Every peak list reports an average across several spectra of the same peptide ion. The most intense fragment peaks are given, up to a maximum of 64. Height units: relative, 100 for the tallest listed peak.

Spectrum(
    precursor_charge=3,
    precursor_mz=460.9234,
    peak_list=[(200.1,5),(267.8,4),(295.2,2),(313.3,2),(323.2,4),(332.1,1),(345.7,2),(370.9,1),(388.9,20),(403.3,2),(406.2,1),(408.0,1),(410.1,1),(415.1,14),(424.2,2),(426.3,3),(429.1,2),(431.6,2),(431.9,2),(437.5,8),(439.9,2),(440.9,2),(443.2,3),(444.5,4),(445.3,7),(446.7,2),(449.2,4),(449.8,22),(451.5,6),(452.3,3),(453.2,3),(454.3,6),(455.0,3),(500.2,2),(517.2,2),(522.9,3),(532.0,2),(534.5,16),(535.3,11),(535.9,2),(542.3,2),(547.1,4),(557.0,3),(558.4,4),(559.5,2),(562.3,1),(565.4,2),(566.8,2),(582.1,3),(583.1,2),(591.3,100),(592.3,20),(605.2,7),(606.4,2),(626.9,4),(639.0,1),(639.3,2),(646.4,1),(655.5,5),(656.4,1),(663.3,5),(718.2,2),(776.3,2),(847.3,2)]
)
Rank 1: AKLYELEMQKK
Confidence in the match: confident, 99%
Mods: none | Molecular formula: C62H105N15O18S | Calculated monoisotopic mass: 1379.7483 Da | Cleavages seen: 4 of 10 | Protein match: Peptide chain release factor RF2 (prfB, P07012) | Order not fixed by the main ion series: L3-E5, E7-K11
Ion assignments: y9++ at 591.3, y6++ at 388.9, y4 or y8++ at 534.5, b7-H2O++ at 415.1, y10+++ at 437.5, b5 at 605.2, y10++ at 655.5, b2 at 200.1, y5 at 663.3, y6 at 776.3

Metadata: Sample species: Escherichia coli. Method used for fragmentation: CID. Low-resolution MS/MS; allow 0.5 m/z on fragment masses.